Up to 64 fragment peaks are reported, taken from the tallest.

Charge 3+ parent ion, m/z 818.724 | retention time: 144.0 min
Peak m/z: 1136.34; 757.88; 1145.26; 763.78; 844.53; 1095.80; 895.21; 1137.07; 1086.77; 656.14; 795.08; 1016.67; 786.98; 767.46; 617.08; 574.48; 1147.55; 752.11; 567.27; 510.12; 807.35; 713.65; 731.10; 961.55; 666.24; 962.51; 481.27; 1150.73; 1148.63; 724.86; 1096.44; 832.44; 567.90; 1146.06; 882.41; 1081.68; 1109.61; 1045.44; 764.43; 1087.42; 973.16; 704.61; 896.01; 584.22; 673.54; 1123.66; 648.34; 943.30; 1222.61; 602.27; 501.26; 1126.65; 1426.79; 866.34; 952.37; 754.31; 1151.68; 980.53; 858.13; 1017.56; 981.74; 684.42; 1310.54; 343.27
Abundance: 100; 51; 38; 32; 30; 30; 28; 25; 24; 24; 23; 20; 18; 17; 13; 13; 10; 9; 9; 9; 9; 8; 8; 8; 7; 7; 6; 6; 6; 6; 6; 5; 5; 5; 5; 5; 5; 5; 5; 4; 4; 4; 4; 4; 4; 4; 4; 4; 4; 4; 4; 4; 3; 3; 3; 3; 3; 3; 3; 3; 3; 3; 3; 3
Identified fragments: b1 at 343.27, b8^2 at 574.48, y6-H2O at 648.34, b9^2 at 656.14, y6 at 666.24, b10^2 at 713.65, y7 at 767.46, b11^2 at 795.08, b5 at 832.44, b12^2 at 844.53, y8 at 866.34, b13^2 at 895.21, b6 at 961.55, b15^2 at 1016.67, b17-H2O^2 at 1086.77, b17^2 at 1095.80, b18-H2O^2 at 1136.34, b18^2 at 1145.26, b8 at 1147.55, b8 isotope at 1148.63, b9 at 1310.54
Suggested sequence: [+229.1629]-LIDNFEGEYDYVTNEGTVF [90%]
Modifications: a TMT 6/10/11-plex tag on the N-terminus
Elemental formula: C109[13C]4H161N22[15N]O38
Bonds covered: 12 of 18
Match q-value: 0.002
From protein: Prolyl endopeptidase (PREP, P48147)
Location: 282-300
Species: Homo sapiens
Measured neutral mass: 2453.150 Da
Order not shown by the fragments: I2-F5, G7-E8, N14-E15, G16-T17

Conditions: Sample species: Homo sapiens. The sample: fraction: 17. Protease used: trypsin. Fragmentation by CID; spectra measured on Orbitrap Fusion Lumos. Fragments were measured at unit resolution, so match them within 0.5 m/z.